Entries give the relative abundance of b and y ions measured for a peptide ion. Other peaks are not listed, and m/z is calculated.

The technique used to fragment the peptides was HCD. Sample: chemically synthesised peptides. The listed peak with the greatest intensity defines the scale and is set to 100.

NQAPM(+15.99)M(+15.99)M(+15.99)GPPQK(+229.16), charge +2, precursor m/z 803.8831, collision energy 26
243.109	15	b2
314.146	14	b3
376.276	8	y1
525.270	3	y7^2+
601.387	4	y3
647.314	100	y9^2+
682.832	30	y10^2+
698.440	18	y4
755.461	16	y5
852.305	3	b7
902.497	4	y6
1049.532	2	y7
1293.620	13	y9

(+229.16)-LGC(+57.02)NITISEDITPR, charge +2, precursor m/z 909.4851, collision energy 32
175.119	10	y1
272.172	23	y2
343.254	36	b1
373.219	9	y3
400.276	11	b2
486.303	100	y4
560.306	10	b3
601.330	19	y5
674.349	21	b4
730.373	3	y6
787.433	24	b5
817.405	14	y7
888.481	27	b6
930.489	8	y8
1001.565	20	b7
1031.537	20	y9
1088.597	5	b8
1144.621	7	y10
1217.640	9	b9
1258.664	7	y11
1332.667	53	b10
1418.694	5	y12
1445.751	7	b11
1475.716	26	y13
1546.798	8	b12

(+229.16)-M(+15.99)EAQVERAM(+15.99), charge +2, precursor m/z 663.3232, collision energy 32
166.053	100	y1
237.090	100	y2
377.206	50	b1
393.191	50	y3
506.248	50	b2
545.282	100	b7^2+
580.800	100	b8^2+
705.344	100	b4
804.412	100	b5
820.398	100	y7
933.455	100	b6
949.441	100	y8

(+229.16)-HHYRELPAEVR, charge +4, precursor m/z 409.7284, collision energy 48
175.119	94	y1
184.118	12	b1^2+
252.648	16	b2^2+
274.187	100	y2
275.156	16	b4^3+
318.170	12	b5^3+
334.179	6	b3^2+
367.229	88	b1
403.230	24	y3
412.230	51	b4^2+
474.267	32	y4
476.751	29	b5^2+
504.288	26	b2
533.293	2	b6^2+
571.320	10	y5
667.351	6	b3

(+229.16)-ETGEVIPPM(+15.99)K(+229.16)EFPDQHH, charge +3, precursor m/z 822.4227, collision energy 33
156.077	96	y1
293.136	9	y2
359.213	13	b1
421.194	5	y3
460.260	8	b2
517.282	6	b3
633.274	11	y5
646.325	56	b4
745.393	100	b5
804.396	14	y11^2+
843.463	9	b11^2+
858.477	95	b6
916.997	9	b12^2+
955.530	3	b7
1023.037	14	b14^2+
1087.066	12	b15^2+
1155.596	9	b16^2+

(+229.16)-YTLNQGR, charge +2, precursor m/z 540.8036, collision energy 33
175.119	100	y1
232.140	15	y2
360.199	14	y3
393.234	75	b1
474.242	23	y4
494.281	77	b2
587.326	39	y5
607.365	94	b3
688.374	84	y6
721.408	81	b4
849.467	52	b5
906.488	57	b6

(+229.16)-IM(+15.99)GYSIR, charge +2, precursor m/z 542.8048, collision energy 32
175.119	100	y1
288.203	10	y2
343.254	29	b1
375.235	3	y3
490.290	10	b2
538.298	3	y4
547.311	8	b3
595.320	13	y5
710.374	13	b4
742.355	10	y6
797.406	35	b5
910.491	19	b6

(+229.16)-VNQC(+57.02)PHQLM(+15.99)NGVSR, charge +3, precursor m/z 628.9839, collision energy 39
175.119	38	y1
262.151	11	y2
329.239	26	b1
340.163	1	y6^2+
361.219	3	y3
418.241	16	y4
443.282	30	b2
460.735	8	y8^2+
483.245	73	b6^2+
529.264	6	y9^2+
532.284	25	y5
547.274	76	b7^2+
571.340	73	b3
577.790	6	y10^2+
603.816	21	b8^2+
677.334	4	b9^2+
679.319	10	y6
731.371	100	b4
734.355	2	b10^2+
792.403	13	y7
828.424	3	b5
920.462	9	y8
965.482	9	b6
1057.521	2	y9
1154.573	3	y10

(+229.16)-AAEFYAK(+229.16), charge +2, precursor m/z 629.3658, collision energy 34
301.207	79	b1
372.244	42	b2
376.276	79	y1
447.313	57	y2
501.287	100	b3
610.376	68	y3
648.355	62	b4
757.445	55	y4
811.419	66	b5
882.456	44	b6
886.487	43	y5
957.524	69	y6

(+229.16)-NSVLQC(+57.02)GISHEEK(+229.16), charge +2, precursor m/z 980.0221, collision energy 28
376.276	60	y1
431.245	40	b2
505.318	55	y2
530.314	66	b3
634.361	32	y3
643.398	64	b4
771.456	100	b5
858.452	45	y5
1028.557	39	y7
1101.592	64	b8
1188.588	85	y8
1316.647	35	y9
1325.683	35	b10
1429.731	65	y10
1454.726	30	b11

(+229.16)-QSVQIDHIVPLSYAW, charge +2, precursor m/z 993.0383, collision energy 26
519.282	23	b7^2+
575.825	31	b8^2+
625.359	77	b9^2+
730.427	31	b11^2+
736.366	100	y6
773.943	15	b12^2+
835.435	15	y7
855.475	23	b13^2+
890.993	85	b14^2+
900.499	15	b6
1037.558	15	b7
1150.642	23	b8
1249.710	69	b9

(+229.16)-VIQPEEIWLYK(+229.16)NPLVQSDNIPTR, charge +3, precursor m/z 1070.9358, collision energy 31
175.119	7	y1
329.239	50	b1
373.219	29	y3
442.323	43	b2
570.381	79	b3
600.346	71	y5
796.477	7	b5
802.405	14	y7
855.989	14	y13^2+
925.519	21	b6
929.548	57	b11^2+
930.464	29	y8
937.520	21	y14^2+
986.569	100	b12^2+
994.062	14	y15^2+
1029.532	14	y9
1038.603	43	b7
1087.102	21	y16^2+
1091.637	21	b14^2+
1141.172	36	b15^2+
1143.644	21	y17^2+
1205.201	14	b16^2+
1208.165	14	y18^2+
1224.683	14	b8
1239.669	64	y11
1306.230	57	b18^2+
1321.213	93	y20^2+
1337.767	14	b9
1353.712	36	y12
1363.252	14	b19^2+
1385.242	29	y21^2+
1419.794	29	b20^2+
1441.784	43	y22^2+
1518.844	7	b22^2+

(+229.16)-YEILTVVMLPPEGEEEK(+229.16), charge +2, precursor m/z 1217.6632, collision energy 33
376.276	8	y1
393.234	5	b1
505.318	6	y2
522.276	16	b2
572.290	3	y8^2+
634.361	6	y3
635.360	20	b3
748.444	22	b4
763.404	2	y4
820.425	9	y5
849.492	22	b5
948.560	24	b6
1046.520	9	y7
1047.629	34	b7
1143.573	100	y8
1178.669	33	b8
1256.657	12	y9
1291.753	26	b9
1387.698	10	y10
1486.766	11	y11
1585.834	3	y12
1686.882	3	y13